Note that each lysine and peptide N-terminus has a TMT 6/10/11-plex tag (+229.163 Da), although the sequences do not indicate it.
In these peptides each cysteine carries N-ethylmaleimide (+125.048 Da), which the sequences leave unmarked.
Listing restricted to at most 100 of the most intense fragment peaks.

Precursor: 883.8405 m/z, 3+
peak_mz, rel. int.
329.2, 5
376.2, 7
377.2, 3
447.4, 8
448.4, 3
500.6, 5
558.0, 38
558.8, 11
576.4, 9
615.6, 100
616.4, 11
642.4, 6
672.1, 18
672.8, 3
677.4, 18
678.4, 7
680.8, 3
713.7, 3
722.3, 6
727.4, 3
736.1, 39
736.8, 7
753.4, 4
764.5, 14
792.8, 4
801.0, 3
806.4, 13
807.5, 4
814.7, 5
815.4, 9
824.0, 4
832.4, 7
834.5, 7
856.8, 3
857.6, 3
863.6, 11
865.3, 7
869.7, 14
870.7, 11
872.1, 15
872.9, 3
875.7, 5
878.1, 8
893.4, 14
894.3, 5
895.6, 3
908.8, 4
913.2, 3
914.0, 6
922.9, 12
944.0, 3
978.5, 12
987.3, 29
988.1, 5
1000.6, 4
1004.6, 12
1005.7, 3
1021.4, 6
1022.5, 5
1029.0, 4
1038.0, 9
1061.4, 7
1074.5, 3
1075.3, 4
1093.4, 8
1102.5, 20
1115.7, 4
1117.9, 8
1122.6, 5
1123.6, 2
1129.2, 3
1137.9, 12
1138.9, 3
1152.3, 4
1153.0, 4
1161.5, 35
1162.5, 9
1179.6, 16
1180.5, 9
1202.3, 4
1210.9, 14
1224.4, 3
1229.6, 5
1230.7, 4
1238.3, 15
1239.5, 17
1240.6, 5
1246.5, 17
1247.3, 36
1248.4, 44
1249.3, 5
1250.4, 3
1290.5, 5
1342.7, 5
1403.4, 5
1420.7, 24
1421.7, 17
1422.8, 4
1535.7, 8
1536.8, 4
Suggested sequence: VSLLKDDLQGTQSETEAK (almost certain)
Modifications: only the fixed ones
Chemical formula: C106[13C]12H200N25[15N]3O39
Theoretical neutral mass: 2648.4841 Da
Source protein: Sarcolemmal membrane-associated protein (Slmap, Q3URD3)
Location: 496-513
Observed mass: 2648.500 Da
Peak identities: 376.2 (y1); 576.4 (y3); 677.4 (y4); 806.4 (y5); 893.4 (y6); 1122.6 (y8); 1179.6 (y9); 1420.7 (y11); 1535.7 (y12); 1004.6 (y14(2+)); 1161.5 (y17(2+)); 329.2 (b1); 642.4 (b4); 558.0 (b6(2+)); 1229.6 (b7); 615.6 (b7(2+)); 1342.7 (b8); 672.1 (b8(2+)); 736.1 (b9(2+)); 764.5 (b10(2+)); 815.4 (b11(2+)); 922.9 (b13(2+)); 987.3 (b14(2+)); 1038.0 (b15(2+)); 1102.5 (b16(2+)); 1137.9 (b17(2+)); 447.4 (y2 or y6(2+)); 978.5 (b14-NH3(2+) or b14-H2O(2+)); 878.1 (precursor-H2O(3+)); 678.4 (y4 M+1); 807.5 (y5 M+1); 894.3 (y6 M+1); 1123.6 (y8 M+1); 1180.5 (y9 M+1); 1230.7 (b7 M+1); 1421.7 (y11 M+1); 1536.8 (y12 M+1)

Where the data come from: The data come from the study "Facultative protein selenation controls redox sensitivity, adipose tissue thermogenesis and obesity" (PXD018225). The sample is from Mus musculus. Digestion enzyme: trypsin. For these measurements the instrument was LTQ Orbitrap Velos and fragmentation was done by CID. MS2 resolution: low (0.5 m/z tolerance).